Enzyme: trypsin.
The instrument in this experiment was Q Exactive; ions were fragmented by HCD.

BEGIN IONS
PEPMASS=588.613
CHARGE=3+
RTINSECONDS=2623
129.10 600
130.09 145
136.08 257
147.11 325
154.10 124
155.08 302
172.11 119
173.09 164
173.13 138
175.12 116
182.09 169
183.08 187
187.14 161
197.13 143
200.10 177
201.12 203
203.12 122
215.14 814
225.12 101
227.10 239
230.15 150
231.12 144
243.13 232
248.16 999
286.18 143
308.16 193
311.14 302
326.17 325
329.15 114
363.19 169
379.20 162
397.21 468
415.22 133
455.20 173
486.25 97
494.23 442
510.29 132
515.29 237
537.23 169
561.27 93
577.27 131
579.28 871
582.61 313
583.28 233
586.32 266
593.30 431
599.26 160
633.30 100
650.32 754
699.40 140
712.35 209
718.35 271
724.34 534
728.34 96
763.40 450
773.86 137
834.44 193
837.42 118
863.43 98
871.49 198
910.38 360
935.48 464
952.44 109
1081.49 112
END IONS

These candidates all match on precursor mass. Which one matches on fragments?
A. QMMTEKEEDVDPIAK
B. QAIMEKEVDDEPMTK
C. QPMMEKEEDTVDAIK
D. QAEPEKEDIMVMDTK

D

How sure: 99%
Interpreted peaks: 129.10 y1-H2O, 130.09 y1-NH3, 147.11 y1, 172.11 a2, 173.09 y3-H2O++, 182.09 b2-H2O, 183.08 b2-NH3, 200.10 b2, 230.15 y2-H2O, 248.16 y2, 311.14 b3-H2O, 329.15 b3, 363.19 y3, 455.20 b8-H2O++, 486.25 int. KEDI, 494.23 y4, 537.23 b5-H2O, 577.27 b10-H2O++, 582.61 prec-H2O+++, 593.30 y5, 599.26 int. PEKED, 712.35 int. PEKEDI, 718.35 y12++, 724.34 y6, 773.86 y13-H2O++, 837.42 y7, 910.38 b8-NH3, 952.44 y8, 1081.49 y9
Probable co-eluting peptide: EITALAPSTM(ox)K [z=2] - 243.13 b2, 415.22 b4, 579.28 y5, 650.32 y6, 763.40 y7, 834.44 y8, 935.48 y9